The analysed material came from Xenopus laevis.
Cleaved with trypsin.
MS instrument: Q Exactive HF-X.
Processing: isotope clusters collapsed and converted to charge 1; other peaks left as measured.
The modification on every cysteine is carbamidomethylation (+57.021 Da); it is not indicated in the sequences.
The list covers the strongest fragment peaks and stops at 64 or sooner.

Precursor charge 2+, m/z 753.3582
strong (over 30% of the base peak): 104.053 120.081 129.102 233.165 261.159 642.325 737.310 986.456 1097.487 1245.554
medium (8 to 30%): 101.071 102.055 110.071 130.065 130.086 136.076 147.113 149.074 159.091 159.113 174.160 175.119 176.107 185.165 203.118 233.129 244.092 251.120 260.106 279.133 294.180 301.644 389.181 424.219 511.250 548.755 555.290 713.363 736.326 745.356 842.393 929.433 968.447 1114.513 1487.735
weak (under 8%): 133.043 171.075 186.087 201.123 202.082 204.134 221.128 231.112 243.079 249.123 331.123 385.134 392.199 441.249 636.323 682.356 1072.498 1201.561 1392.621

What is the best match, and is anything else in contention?
IFMQGSEASNFFK
Probability correct: 0.99

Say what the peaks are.
147.113 → y_1 +K
294.180 → y_2 +F
441.249 → y_3 +F
555.290 → y_4 +N
642.325 → y_5 +S
713.363 → y_6 +A
929.433 → y_8 +SE
986.456 → y_9 +G
1114.513 → y_10 +Q
1245.554 → y_11 +M
1392.621 → y_12 +F
261.159 → b_2 +IF
392.199 → b_3 +M
129.102 → y_1-18
130.086 → y_1-17
424.219 → y_3-17
968.447 → y_9-18
1097.487 → y_10-17
548.755 → y_10-18(2+)
233.165 → a_2
186.087 → internal QG
202.082 → internal SN
260.106 → internal MQ
101.071 → imm(Q)
102.055 → imm(E)
104.053 → imm(M)
120.081 → imm(F)